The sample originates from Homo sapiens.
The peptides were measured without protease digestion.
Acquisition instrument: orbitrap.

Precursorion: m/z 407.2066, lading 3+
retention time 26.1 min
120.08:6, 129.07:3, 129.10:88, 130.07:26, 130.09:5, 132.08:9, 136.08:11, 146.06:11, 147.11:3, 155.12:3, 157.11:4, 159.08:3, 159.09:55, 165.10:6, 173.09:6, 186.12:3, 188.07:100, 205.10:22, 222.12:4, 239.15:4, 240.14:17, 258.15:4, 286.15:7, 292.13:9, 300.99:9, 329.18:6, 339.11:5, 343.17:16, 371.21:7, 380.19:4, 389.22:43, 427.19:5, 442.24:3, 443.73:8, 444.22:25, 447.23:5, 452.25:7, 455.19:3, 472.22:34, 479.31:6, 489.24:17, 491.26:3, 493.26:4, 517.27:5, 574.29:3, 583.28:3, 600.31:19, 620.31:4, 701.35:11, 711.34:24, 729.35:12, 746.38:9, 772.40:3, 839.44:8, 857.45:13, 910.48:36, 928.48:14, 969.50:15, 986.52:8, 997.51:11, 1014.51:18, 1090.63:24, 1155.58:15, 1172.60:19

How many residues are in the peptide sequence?
Residues: 10.

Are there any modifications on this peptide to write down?
None.

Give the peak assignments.
mz,ion
159.09,imm W
910.48,b8-H2O
472.22,b4
444.22,a4
711.34,b6-H2O
205.10,y1
600.31,b5
343.17,b3
928.48,b8
857.45,b7
729.35,b6
997.51,b9-H2O
701.35,a6
292.13,y2
839.44,b7-H2O
286.15,b2
329.18,internal-EKA
620.31,y5
455.19,b4-NH3
491.26,y4
583.28,b5-NH3

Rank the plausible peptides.
REGEKEKASW
ID confidence: 99%

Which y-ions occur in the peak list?
y1, y2, y4 and y5.

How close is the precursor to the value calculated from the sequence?
We calculate m/z 407.2070, so the error is -1.1 ppm.

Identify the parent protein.
Eukaryotic translation initiation factor 3 subunit A (EIF3A, Q14152), residues 1347 to 1356.

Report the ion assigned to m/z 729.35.
The peak at m/z 729.35 is assigned to b6, which represents the first 6 residues (REGEKE), charge 1+.